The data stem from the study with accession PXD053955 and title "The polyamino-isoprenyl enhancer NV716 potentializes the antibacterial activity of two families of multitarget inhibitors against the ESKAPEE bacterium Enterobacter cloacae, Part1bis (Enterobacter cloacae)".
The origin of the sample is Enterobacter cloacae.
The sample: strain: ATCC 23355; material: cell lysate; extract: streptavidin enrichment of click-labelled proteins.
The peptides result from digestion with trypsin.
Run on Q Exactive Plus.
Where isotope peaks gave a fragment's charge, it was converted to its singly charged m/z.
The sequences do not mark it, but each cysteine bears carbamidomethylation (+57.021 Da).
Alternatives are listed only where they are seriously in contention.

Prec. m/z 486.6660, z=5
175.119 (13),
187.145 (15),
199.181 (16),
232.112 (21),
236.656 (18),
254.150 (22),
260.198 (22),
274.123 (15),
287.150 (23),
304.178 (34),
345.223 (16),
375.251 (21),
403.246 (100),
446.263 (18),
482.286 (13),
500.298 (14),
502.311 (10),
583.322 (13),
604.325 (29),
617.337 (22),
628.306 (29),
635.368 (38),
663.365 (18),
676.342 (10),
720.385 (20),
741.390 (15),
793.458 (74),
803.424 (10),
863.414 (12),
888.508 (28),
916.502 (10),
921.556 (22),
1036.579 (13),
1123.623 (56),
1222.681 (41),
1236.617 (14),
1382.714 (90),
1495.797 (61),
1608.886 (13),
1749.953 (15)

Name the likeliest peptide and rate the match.
FRVPYGTLLCVSDKPLHGEIK - almost certain, 99%

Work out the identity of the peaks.
y_2 260.198, y_4 446.263, y_5 583.322, y_7 793.458, y_8 921.556, y_9 1036.579, y_10 1123.623, y_11 1222.681, y_12 1382.714, y_13 1495.797, y_14 1608.886, b_2 304.178, b_3 403.246, b_4 500.298, b_5 663.365, b_6 720.385, b_10^2 604.325, b_2-NH3 287.150, b_4-H2O 482.286, b_7-H2O 803.424, b_8-H2O 916.502, a_3 375.251, a_5 635.368, LC internal 274.123

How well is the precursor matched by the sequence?
The calculated m/z equals 486.6660; accordingly, the error equals 0.0 ppm.

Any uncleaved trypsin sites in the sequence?
1 left uncut: after R2.